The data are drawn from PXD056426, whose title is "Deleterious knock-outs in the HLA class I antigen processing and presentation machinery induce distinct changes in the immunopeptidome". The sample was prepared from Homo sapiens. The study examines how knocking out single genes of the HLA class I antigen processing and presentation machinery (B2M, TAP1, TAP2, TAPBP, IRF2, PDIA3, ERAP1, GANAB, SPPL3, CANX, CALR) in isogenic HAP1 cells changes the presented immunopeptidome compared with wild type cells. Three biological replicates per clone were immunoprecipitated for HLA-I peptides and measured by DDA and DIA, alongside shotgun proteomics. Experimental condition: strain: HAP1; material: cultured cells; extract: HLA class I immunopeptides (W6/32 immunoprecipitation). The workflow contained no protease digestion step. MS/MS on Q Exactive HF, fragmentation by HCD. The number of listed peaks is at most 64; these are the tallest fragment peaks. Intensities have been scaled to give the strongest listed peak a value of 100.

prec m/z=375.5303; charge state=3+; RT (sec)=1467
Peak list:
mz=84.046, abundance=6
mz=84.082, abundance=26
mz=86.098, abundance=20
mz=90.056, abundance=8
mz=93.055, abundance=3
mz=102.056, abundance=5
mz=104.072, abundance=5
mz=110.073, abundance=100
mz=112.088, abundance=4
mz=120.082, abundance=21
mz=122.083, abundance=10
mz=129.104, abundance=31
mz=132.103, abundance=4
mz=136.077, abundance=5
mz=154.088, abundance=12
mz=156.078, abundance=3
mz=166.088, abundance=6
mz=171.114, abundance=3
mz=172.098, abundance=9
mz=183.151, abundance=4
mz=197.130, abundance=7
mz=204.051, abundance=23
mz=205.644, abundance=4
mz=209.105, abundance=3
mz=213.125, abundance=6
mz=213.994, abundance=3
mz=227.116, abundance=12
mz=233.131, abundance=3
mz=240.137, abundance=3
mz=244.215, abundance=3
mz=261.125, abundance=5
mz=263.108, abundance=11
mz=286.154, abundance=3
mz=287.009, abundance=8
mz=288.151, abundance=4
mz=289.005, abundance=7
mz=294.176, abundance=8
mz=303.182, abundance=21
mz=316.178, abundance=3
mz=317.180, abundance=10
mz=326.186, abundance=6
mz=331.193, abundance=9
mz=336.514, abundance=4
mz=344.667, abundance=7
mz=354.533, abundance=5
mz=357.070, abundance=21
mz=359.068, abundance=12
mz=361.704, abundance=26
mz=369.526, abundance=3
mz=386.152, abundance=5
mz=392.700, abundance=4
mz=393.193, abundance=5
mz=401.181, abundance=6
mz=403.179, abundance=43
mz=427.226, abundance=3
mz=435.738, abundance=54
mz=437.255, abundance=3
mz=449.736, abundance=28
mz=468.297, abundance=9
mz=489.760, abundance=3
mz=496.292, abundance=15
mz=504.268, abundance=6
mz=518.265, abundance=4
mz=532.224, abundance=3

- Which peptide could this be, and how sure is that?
  #1 RMDERPIHA: 0.99

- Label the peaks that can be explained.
  - imm(E-H2O), 84.046
- imm(L/I), 86.098
- y1, 90.056
- imm(E), 102.056
- imm(H), 110.073
- imm(R-NH3), 112.088
- y2-H2O, 209.105
- y2, 227.116
- b2, 288.151
- b5²⁺, 344.667
- y6²⁺, 361.704
- precursor-H2O³⁺, 369.526
- b3-NH3, 386.152
- b6²⁺, 393.193
- internal-DER, 401.181
- b3, 403.179
- y4, 437.255
- b7²⁺, 449.736
- internal-ERPI, 496.292
- b8²⁺, 518.265
- b4, 532.224

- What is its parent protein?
  Cadherin-2 (CDH2, P19022), residues 808 to 816.

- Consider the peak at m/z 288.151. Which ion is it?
  The ion b2 gives the peak at m/z 288.151; it corresponds to the first 2 residues (RM), charge 1+.

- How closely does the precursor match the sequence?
  Since the calculated m/z is 375.5258, the error works out to +11.9 ppm.